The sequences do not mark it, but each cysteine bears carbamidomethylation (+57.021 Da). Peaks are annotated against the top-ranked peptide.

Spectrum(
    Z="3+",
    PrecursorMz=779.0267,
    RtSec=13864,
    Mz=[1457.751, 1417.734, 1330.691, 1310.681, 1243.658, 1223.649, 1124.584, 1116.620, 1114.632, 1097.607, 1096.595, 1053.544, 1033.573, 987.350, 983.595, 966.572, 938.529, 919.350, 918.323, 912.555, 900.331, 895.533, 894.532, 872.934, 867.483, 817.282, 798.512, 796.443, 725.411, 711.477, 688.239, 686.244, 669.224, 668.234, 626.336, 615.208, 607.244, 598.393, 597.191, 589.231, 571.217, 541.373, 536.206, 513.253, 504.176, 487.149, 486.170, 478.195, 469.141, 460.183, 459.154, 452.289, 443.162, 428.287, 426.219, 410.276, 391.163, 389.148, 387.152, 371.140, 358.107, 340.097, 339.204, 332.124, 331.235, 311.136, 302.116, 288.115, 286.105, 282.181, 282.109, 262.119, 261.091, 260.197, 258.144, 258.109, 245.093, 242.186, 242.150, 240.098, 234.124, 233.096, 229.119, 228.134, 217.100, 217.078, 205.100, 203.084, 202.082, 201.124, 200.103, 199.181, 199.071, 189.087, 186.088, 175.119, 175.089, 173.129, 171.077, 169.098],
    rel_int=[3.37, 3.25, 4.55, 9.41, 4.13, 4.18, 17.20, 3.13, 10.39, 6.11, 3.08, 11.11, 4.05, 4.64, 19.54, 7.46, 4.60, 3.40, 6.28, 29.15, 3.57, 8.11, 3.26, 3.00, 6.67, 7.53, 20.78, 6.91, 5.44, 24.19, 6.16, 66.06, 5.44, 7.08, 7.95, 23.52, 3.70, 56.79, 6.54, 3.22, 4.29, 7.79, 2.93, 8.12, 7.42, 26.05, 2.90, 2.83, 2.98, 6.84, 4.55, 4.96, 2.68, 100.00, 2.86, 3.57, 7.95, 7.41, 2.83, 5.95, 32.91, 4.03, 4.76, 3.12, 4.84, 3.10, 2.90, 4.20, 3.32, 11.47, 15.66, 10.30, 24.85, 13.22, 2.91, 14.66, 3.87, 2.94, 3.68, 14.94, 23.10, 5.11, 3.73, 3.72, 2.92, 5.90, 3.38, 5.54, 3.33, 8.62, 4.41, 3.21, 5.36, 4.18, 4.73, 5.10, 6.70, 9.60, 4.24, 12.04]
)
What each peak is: 260.197: y2, 331.235: y3, 428.287: y4, 541.373: y5, 598.393: y6, 711.477: y7, 798.512: y8, 912.555: y9, 983.595: y10, 1114.632: y11, 1243.658: y12, 1330.691: y13, 1417.734: y14, 358.107: b3, 487.149: b4, 615.208: b5, 686.244: b6, 817.282: b7, 918.323: b8, 242.186: y2-H2O, 410.276: y4-H2O, 894.532: y9-H2O, 895.533: y9-NH3, 966.572: y10-NH3, 1097.607: y11-NH3, 340.097: b3-H2O, 469.141: b4-H2O, 597.191: b5-H2O, 668.234: b6-H2O, 669.224: b6-NH3, 900.331: b8-H2O, 987.350: b9-H2O, 199.071: a2, 459.154: a4, 169.098: int PA, 171.077: int TS-H2O, 173.129: int SL-CO, 175.089: int AM-CO, 186.088: int AN, 189.087: int TS, 200.103: int QA, 201.124: int SL, 202.082: int NS, 203.084: int AM, 205.100: int MT-CO, 233.096: int MT, 240.098: int EQ-H2O, 258.109: int EQ, 258.144: int SLG, 261.091: int ME, 282.181: int LPA, 339.204: int GLPA, 371.140: int MEQ-H2O, 389.148: int MEQ, 391.163: int AMTS, 460.183: int MEQA, 504.176: int DMEQ
Matches:
1) [-17.0265]-QDMEQAMTSSEMANSLGLPALK	firm
Mods: cyclisation to pyroglutamate on the N-terminus
Calculated monoisotopic mass: 2334.0542 Da
Error: +1.8 ppm
Share of listed intensity explained: 75%
Protein match: ADP-ribosylation factor-like protein 1 (ARL1, P40616)
Organism: Homo sapiens
Neutral mass: 2334.058 Da
Stretches of unproven order: Q1-M3, L21-K22

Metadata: Species: Homo sapiens. Sample conditions: material: high-grade serous ovarian tumour tissue; clinical group: high-grade serous ovarian cancer. The proteins underwent trypsin digestion. Fragment ions were generated by HCD.